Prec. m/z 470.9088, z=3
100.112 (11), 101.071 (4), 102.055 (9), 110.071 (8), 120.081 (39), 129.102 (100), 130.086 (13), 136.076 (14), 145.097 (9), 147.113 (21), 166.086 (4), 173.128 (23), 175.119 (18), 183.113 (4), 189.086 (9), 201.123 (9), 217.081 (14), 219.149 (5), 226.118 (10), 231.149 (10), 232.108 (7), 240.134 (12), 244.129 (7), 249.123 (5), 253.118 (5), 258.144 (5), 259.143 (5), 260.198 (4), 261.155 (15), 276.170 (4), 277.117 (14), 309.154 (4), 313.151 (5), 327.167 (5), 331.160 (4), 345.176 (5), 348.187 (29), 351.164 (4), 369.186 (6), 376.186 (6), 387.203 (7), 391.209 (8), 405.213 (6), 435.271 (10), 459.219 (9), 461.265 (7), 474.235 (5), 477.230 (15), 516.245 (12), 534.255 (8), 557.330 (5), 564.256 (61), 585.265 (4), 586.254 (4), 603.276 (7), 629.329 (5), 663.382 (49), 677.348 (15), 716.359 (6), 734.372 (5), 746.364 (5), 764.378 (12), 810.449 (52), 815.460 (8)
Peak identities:
129.102 y1-H2O
564.256 y5
120.081 immonium F
348.187 y3
173.128 internal-IS-CO
147.113 y1
677.348 y6
261.155 y2
477.230 y4
277.117 internal-FE
217.081 internal-SE
130.086 y1-NH3
240.134 b2-H2O
516.245 b4-H2O
764.378 y7
459.219 y4-H2O
102.055 a1
189.086 internal-SE-CO
201.123 internal-IS
534.255 b4
387.203 b3-H2O
244.129 y2-NH3
716.359 b6-H2O
405.213 b3
249.123 internal-FE-CO
629.329 b5-H2O
734.372 b6
746.364 y7-H2O
258.144 b2
331.160 y3-NH3
166.086 y3-NH3²⁺
183.113 internal-IS-H2O
276.170 internal-KF
Interpretation: EKFEISLSESNK
ID confidence: 99%
Mods: none
Molecular formula: C61H99N15O23
Monoisotopic mass: 1409.7038 Da
Error: +0.5 ppm
Share of listed intensity explained: 63%
Bond coverage: 10 of 11
Source protein: Apolipophorins (apolpp, Q9V496)
Organism: Drosophila melanogaster
Observed mass: 1409.705 Da

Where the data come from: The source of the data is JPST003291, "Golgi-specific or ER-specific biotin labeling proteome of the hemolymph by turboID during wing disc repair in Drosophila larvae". Sample source (organism): Drosophila melanogaster. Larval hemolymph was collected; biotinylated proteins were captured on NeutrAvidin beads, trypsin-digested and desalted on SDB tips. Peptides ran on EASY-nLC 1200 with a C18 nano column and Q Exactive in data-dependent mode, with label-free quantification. Recorded for this sample: material: larval hemolymph; genotype: fat body Mgat2-V5-TurboID (Golgi-targeted); treatment: wing disc ablation. Protein digestion was performed with trypsin. Acquisition details: instrument Q Exactive, fragmentation HCD.